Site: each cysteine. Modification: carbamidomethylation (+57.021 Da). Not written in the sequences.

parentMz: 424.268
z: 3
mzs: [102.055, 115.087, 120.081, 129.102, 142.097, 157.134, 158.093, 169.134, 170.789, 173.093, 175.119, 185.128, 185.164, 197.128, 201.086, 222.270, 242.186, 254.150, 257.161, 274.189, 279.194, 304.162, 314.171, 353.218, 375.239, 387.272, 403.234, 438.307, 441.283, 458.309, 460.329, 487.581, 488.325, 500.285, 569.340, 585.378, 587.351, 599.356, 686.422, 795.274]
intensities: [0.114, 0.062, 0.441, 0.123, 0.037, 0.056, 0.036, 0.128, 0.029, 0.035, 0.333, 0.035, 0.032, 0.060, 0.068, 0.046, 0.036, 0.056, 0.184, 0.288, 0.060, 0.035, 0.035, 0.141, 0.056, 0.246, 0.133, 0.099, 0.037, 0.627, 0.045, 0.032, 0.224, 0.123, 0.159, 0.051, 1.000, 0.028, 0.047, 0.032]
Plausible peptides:
  LKVFPVEAIVR [almost certain, 99%]
Calculated mass: 1269.7809 Da | Intensity explained: 80% | Cleavages seen: 8 of 10 | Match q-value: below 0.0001 | From protein: Phosphoribosylaminoimidazole-succinocarboxamide synthase (BJF96_g3707, A0A2J8C7T3) | Location: 113-123 | Measured neutral mass: 1269.782 Da
Matched peaks: y1 175.119, y2 274.189, y3 387.272, y4 458.309, y5 587.351, y6 686.422, b2 242.186, b4 488.325, b5 585.378, y1-17 158.093, y2-17 257.161, y4-17 441.283, y5-18 569.340, a4 460.329, int. AI-28 157.134, int. PV-28 169.134, int. EA-28 173.093, int. AI 185.128, int. PV 197.128, int. EA 201.086, int. EAI 314.171, int. KVF 375.239, E immonium 102.055, F immonium 120.081

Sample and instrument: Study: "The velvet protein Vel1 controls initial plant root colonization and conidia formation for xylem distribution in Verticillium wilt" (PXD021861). Organism of origin: Verticillium dahliae JR2. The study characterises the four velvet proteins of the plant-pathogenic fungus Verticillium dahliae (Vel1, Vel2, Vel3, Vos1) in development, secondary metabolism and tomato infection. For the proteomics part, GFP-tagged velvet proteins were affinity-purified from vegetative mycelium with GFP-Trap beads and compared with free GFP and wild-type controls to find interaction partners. The sample: strain: JR2; material: mycelium; medium: potato dextrose medium; time: 72 h growth; extract: GFP-Trap affinity pull-down. Digest: trypsin. The measurements were made on Q Exactive HF. Fragment peaks have been charge-reduced to 1+ wherever their charge could be determined.